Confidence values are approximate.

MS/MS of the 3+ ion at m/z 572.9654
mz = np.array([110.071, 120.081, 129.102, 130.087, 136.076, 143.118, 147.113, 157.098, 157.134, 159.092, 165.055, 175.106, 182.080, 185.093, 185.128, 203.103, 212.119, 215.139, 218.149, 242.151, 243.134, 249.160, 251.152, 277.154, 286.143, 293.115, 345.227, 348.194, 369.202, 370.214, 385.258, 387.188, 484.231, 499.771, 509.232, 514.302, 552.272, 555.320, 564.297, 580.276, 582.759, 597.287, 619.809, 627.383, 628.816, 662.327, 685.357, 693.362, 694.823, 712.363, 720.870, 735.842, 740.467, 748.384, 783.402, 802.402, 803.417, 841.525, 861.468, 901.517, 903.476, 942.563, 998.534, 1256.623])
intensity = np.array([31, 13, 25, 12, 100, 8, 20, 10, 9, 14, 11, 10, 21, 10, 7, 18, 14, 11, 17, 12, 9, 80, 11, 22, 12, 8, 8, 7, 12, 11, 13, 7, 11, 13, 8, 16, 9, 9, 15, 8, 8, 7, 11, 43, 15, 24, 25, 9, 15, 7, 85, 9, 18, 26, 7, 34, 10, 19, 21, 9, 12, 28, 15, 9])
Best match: LYALEEHLSSEVQAK (confident)
Mods: none
Elemental formula: C76H121N19O26
Calculated mass: 1715.8730 Da
Precursor mass error: +0.8 ppm
Backbone bonds with an ion: 10 of 14
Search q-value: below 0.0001
From protein: Rho-associated protein kinase 2 (Rock2, P70336)
Residues: 449-463
Species: Mus musculus
Order taken from the database: S9-Q13
Fragment assignments: 110.071 (imm. H); 129.102 (y1-H2O); 130.087 (y1-NH3); 136.076 (imm. Y); 147.113 (y1); 157.134 (internal AL-CO); 185.128 (internal AL); 215.139 (internal LE-CO); 218.149 (y2); 243.134 (internal LE); 249.160 (a2); 251.152 (internal HL); 277.154 (b2); 348.194 (b3); 499.771 (y9++); 564.297 (y10++); 619.809 (y11-H2O++); 628.816 (y11++); 685.357 (y12++); 712.363 (y13-NH3++); 720.870 (y13++); 748.384 (y7); 802.402 (y14++); 861.468 (y8); 998.534 (y9); 1256.623 (y11)
Another precursor seems to contribute: TTTTLIEPIR, 2+, precursor 572.83. Ions: 203.103 (b2); 385.258 (y3); 514.302 (y4); 627.383 (y5); 740.467 (y6); 942.563 (y8)

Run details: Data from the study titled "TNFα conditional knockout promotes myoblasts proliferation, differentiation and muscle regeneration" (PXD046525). The biological source of the sample is Mus musculus. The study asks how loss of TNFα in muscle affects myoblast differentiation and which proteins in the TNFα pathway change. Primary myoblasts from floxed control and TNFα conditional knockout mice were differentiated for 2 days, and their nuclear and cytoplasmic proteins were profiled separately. The sample: material: primary myoblasts; genotype: floxed control (Tnf flox); time: 2 days differentiation; extract: nuclear protein fraction. Proteins were digested with trypsin. Instrument: Orbitrap Exploris 480; fragmentation: HCD.